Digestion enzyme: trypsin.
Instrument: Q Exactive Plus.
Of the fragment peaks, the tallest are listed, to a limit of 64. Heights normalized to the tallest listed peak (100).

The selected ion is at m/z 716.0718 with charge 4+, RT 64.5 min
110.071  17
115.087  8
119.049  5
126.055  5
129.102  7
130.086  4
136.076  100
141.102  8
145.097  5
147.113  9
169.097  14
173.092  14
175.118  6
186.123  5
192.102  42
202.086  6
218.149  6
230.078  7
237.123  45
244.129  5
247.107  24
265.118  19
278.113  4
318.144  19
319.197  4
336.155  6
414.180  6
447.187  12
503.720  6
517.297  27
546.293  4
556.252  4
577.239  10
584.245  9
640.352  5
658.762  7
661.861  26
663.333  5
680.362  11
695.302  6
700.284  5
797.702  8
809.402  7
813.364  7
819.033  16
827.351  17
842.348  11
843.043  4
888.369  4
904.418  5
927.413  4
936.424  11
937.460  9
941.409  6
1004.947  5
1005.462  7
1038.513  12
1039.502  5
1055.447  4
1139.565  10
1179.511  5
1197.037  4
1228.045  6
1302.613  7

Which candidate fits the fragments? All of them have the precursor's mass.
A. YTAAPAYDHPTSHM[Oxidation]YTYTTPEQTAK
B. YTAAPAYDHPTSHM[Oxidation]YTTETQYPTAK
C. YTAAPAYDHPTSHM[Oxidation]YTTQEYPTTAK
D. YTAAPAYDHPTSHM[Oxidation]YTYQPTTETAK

C = YTAAPAYDHPTSHM[Oxidation]YTTQEYPTTAK.

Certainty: 99%
Fragment ions: y1 147.113; y2 218.149; y3 319.197; y5 517.297; y6 680.362; y7 809.402; y8 937.460; y9 1038.513; y10 1139.565; y11 1302.613; y16++ 936.424; y17++ 1004.947; y20++ 1179.511; y21++ 1228.045; y21+++ 819.033; b2 265.118; b3 336.155; y1-H2O 129.102; y1-NH3 130.086; y6-NH3 663.333; y16-H2O++ 927.413; b2-H2O 247.107; b3-H2O 318.144; a2 237.123; int AP-CO 141.102; int TA-CO 145.097; int AP 169.097; int TA 173.092; int TAA 244.129; int PAYD 447.187; int PAYDH 584.245; Imm-H 110.071; Imm-Y 136.076